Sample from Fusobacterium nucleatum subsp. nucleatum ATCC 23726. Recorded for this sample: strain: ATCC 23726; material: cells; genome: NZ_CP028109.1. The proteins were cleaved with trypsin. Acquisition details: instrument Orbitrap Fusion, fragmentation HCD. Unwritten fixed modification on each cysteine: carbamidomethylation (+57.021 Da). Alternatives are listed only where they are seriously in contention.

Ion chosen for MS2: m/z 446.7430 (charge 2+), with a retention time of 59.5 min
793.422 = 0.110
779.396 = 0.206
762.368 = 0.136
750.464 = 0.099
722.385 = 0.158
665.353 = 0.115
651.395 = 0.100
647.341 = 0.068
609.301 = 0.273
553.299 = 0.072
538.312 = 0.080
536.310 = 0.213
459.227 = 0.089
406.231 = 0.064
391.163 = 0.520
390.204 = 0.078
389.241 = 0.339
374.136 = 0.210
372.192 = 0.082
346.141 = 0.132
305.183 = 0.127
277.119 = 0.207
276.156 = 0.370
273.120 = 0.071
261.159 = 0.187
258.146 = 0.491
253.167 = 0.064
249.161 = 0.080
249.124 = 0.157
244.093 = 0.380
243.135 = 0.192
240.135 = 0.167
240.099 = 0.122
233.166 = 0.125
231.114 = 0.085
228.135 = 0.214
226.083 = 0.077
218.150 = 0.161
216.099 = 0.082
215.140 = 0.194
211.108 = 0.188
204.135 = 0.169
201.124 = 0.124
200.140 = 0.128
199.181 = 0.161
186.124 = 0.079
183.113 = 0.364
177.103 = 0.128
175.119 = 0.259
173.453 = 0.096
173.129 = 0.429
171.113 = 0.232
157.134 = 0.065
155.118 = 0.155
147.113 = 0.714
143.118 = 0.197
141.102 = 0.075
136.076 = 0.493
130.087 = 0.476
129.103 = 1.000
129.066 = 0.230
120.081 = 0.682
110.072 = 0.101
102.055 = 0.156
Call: LNEFLEK (leaning) / INEFLEK (doubtful)
These differ only by I and L, which have the same mass.
Precursor neutral mass: 891.471 Da
Ion assignments (first sequence):
  129.10 y1-H2O
  147.11 y1
  120.08 Imm-F
  391.16 int(NEF)
  258.15 y2-H2O
  130.09 y1-NH3
  276.16 y2
  389.24 y3
  228.14 b2
  536.31 y4
  779.40 y6
  211.11 b2-NH3
  102.06 Imm-E
  762.37 y6-NH3
  200.14 a2
  665.35 y5
  390.20 y6++
  647.34 y5-H2O